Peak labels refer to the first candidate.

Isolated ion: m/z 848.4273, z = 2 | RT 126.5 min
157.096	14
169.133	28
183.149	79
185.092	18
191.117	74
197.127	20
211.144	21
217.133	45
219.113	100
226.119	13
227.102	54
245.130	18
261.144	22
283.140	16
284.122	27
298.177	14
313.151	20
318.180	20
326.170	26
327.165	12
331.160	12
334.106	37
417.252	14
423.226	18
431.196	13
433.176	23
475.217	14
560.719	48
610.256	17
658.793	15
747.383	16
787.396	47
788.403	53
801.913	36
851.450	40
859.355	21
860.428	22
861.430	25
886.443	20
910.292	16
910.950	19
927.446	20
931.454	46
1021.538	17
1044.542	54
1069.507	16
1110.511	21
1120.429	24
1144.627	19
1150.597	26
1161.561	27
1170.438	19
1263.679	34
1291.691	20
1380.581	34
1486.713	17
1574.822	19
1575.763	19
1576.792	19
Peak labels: b3 (334.106), b4 (433.176), y7 (851.450), y10 (1150.597), y11 (1263.679)
Proposed peptide: ADM[Oxidation]VIEAVFEDLTVK
Certainty: 90%
Other possibilities: none
Mods: oxidation on M3 | Theoretical neutral mass: 1694.8437 Da | Precursor error: -2.1 ppm | Backbone bonds with an ion: 4 of 14 | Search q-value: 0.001 | From protein: Trifunctional enzyme subunit alpha, mitochondrial (Hadha, G3GXQ3) | Order taken from the database: A1-M3, E6-V8, F9-K15

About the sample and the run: Sample organism: Cricetulus griseus. Experimental condition: strain: CHO-K1 (monoclonal antibody producing); material: cells; medium: SFM-II; treatment: 37 °C (no shift). Cleaved with trypsin. Which instrument and fragmentation? Orbitrap Eclipse and HCD.